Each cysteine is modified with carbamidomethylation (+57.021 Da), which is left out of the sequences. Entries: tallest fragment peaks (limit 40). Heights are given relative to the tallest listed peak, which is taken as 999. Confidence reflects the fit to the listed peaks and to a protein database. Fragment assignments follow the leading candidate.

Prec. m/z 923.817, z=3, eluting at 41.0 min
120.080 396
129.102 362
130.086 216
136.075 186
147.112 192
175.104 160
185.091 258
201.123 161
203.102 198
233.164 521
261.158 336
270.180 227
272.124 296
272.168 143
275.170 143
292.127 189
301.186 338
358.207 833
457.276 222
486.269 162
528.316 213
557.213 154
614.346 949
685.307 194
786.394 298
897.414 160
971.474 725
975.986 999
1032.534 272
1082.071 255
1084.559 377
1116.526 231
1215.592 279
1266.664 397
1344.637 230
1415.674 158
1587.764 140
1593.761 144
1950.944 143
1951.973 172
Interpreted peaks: immonium F 120.080; y1-H2O+ 129.102; y1-NH3+ 130.086; y1+ 147.112; b2-H2O+ 185.091; b2+ 203.102; int GIV 270.180; b3-H2O+ 272.124; int SFG 292.127; y3+ 301.186; y4+ 358.207; y5+ 457.276; y6+ 528.316; y20++ 975.986; y21++ 1032.534; y22++ 1082.071; y13+ 1266.664; y20+ 1950.944
Possible identities: {"TTSFGIVIPDSAGEKPDQGEVIAVGPGK": "probable"}
Formula: C122H197N31O42 | Share of listed intensity explained: 50% | Bond coverage: 10 of 27 | Observed mass: 2768.429 Da | Order not fixed by the main ion series: S3-I6, P9-K15, P16-I22, P26-G27

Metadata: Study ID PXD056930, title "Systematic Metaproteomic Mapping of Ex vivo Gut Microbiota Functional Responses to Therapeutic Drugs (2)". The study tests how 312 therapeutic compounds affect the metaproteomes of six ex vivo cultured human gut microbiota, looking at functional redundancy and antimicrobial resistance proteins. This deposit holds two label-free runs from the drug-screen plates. Sample details: organism: human gut metagenome; material: feces (ex vivo cultured gut microbiota). The digest was prepared with trypsin. The fragmentation method was HCD, and the measurements were made on Orbitrap Exploris 480.